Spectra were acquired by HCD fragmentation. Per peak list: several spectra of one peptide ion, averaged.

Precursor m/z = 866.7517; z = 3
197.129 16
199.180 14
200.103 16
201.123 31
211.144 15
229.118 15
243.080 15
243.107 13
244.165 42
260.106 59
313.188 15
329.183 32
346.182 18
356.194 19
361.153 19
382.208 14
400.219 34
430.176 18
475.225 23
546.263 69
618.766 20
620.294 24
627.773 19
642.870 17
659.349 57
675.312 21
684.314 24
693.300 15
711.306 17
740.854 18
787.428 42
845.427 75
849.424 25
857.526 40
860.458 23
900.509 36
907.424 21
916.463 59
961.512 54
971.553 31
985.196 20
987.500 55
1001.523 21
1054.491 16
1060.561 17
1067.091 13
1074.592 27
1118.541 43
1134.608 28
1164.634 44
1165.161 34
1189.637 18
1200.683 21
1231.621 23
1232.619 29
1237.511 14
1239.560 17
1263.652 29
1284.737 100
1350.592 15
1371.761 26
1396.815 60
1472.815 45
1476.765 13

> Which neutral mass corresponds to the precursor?
It comes to 2597.233 Da, via (m/z − 1.00728) × 3.

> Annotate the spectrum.
346.182,y3+ +NGR
475.225,y4+ +E
546.263,y5+ +A
659.349,y6+ +L
845.427,y7+ +W
916.463,y8+ +A
987.500,y9+ +A
1118.541,y10+ +M
1231.621,y11+ +L
243.107,b2+ +QN
627.773,b11++
684.314,b12++ +L
740.854,b13++ +L
1237.511,b11-NH3+
618.766,b11-H2O++
1350.592,b12-NH3+
675.312,b12-H2O++
1232.619,y11+ M+1

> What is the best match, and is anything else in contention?
QNEPEDHFGSLLLMAAWLAENGR (0.99)